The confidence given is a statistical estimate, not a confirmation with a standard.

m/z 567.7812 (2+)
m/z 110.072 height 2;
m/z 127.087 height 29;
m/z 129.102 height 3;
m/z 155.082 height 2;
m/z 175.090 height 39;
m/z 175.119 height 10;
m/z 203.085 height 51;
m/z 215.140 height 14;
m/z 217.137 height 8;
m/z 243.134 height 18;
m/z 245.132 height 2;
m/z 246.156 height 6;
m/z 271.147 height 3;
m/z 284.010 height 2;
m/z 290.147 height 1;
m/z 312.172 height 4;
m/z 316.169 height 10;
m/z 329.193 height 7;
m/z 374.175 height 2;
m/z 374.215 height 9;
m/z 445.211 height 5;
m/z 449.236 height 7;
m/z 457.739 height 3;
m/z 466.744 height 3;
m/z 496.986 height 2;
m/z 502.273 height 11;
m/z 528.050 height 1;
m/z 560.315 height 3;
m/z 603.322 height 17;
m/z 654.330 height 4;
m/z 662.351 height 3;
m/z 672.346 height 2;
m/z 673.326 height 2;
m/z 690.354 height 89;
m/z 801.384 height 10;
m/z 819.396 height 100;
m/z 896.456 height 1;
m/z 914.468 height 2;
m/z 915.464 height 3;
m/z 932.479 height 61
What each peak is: y1 +R (175.119) | y2 +A (246.156) | y3 +Q (374.215) | y4 +Q (502.273) | y5 +T (603.322) | y6 +S (690.354) | y7 +E (819.396) | y8 +I (932.479) | y8++ (466.744) | b2 +AM (203.085) | b3 +I (316.169) | b4 +E (445.211) | y6-H2O (672.346) | y6-NH3 (673.326) | y7-H2O (801.384) | y8-H2O (914.468) | y8-H2O++ (457.739) | a2 (175.090) | internal IE-CO (215.140) | internal MI-CO (217.137) | internal IE (243.134) | internal MI (245.132) | internal MIE (374.175)
Peptide candidates:
  AMIESTQQAR (confidence 99%)
Monoisotopic mass: 1133.5499 Da | Cleavages seen: 8 of 9 | Protein match: Protein kinase C theta type (PRKCQ, Q04759) | Residues: 293-302 | Species: Homo sapiens | Residues the ladder does not order: A1-M2

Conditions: Species sampled: Homo sapiens. Ion dissociation was performed by HCD.